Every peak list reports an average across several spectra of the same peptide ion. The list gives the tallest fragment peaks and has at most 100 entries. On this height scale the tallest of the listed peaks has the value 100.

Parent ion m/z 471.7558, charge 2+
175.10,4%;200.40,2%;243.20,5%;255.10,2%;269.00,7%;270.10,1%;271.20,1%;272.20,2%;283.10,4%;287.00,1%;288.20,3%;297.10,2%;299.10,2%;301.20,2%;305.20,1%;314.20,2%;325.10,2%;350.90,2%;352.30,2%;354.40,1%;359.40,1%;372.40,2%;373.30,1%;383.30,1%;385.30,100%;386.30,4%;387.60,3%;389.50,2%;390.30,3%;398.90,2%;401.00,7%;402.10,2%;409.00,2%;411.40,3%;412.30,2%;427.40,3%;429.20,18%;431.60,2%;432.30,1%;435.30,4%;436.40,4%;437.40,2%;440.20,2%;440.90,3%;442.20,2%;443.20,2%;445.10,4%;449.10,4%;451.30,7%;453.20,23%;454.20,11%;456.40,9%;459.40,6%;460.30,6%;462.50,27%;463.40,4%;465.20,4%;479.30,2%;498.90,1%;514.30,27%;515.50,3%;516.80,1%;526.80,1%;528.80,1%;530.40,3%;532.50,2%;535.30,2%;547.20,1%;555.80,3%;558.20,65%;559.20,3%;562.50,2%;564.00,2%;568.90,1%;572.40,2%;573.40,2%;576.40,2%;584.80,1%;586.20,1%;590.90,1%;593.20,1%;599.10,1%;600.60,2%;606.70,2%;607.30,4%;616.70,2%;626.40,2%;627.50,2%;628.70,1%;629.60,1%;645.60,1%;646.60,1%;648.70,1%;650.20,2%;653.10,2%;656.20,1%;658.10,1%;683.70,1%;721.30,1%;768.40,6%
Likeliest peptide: Q[-17.0265]GFLEPLR (prob. 0.99)
Modified residues: cyclisation to pyroglutamate on Q1 | Elemental formula: C44H67N11O12 | Monoisotopic mass: 941.4971 Da | Share of listed intensity explained: 50% | Cleavages seen: 3 of 7 | Taxon: Schizosaccharomyces pombe | Stretches of unproven order: Q1-L4, P6-L7
Peak assignments:
175.10,y1
385.30,y3
386.30,y3 M+1
429.20,b4
462.50,prec-H2O++
514.30,y4
558.20,b5
559.20,b5 M+1
768.40,b7

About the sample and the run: The biological source of the sample is Schizosaccharomyces pombe. Spectra were acquired by CID fragmentation. MS2 resolution: low (0.5 m/z tolerance).